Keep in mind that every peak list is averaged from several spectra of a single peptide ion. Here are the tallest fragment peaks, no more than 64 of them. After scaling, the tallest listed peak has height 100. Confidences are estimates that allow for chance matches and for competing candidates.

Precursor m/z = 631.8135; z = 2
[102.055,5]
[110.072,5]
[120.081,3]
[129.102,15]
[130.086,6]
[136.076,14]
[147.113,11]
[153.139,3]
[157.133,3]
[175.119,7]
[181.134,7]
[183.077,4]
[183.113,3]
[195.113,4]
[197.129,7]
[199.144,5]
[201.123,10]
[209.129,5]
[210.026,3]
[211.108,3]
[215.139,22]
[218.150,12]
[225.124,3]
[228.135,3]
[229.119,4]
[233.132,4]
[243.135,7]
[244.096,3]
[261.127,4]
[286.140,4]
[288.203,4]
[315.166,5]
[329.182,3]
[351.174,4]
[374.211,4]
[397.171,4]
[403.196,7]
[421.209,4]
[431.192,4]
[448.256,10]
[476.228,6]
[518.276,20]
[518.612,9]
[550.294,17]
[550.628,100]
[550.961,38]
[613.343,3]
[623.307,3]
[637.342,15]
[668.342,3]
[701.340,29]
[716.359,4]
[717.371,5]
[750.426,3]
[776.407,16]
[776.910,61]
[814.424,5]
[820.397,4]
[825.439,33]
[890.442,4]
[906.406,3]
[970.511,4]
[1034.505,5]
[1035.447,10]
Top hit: EVGYLPQPM[Oxidation]GR (confidence 99%)
Mods: oxidation on M9; Monoisotopic mass: 1261.6125 Da; Explained intensity: 19%; Bonds covered: 6 of 10; Protein's organism: Escherichia coli; Order not fixed by the main ion series: E1-V2, P6-Q7, P8-G10
Peaks accounted for: y1 175.119, y4 476.228, y6 701.340, y6++ 351.174, y7 814.424, y9 1034.505, b2 229.119, b3 286.140, y6-CH4SO 637.342, y7-CH4SO 750.426, y9-CH4SO 970.511, b2-H2O 211.108, b4-H2O 431.192, a1 102.055, a2 201.123, prec-NH3++ 623.307, immonium Y 136.076

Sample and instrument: The biological material was derived from Escherichia coli. Method used for fragmentation: HCD.